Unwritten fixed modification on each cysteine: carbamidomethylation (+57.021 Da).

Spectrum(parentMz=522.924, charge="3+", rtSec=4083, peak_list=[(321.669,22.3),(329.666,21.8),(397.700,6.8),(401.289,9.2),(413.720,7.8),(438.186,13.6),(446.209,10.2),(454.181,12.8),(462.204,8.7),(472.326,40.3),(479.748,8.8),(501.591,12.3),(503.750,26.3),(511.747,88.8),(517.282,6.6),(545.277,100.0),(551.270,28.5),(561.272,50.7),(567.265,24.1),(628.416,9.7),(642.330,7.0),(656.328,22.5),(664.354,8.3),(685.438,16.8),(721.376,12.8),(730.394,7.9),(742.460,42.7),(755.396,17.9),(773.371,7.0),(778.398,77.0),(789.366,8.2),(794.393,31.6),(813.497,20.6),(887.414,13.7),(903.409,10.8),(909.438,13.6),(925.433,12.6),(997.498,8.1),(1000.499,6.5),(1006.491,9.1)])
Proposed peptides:
- KDAM[Oxidation]VPMGGLLCMK | low
- KDAMVPM[Oxidation]GGLLCMK | low
Localization is not certain.
Source protein: Tryptophanase (tnaA, Q8XB34) | Position in protein: 270-283 | Taxon: Escherichia coli | Precursor neutral mass: 1565.750 Da
Explained peaks, taking the likeliest candidate: 778.398 y7; 561.272 b5; 551.270 y4; 503.750 y9^2; 329.666 b6^2; 438.186 y3; 909.438 y8; 721.376 y6; 501.591 prec-CH4SO^3; 903.409 b9; 1006.491 y9; 462.204 b4; 664.354 y5; 789.366 b7

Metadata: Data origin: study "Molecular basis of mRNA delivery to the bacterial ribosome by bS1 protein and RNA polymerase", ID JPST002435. The sample comes from Escherichia coli. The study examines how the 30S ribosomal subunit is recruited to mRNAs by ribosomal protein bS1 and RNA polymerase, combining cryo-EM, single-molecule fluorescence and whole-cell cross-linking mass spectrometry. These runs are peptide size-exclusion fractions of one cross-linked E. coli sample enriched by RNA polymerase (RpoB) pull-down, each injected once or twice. Conditions of this sample: fraction: peptide SEC fraction 10. Digestion enzyme: trypsin. Acquired on Orbitrap Fusion Lumos with HCD.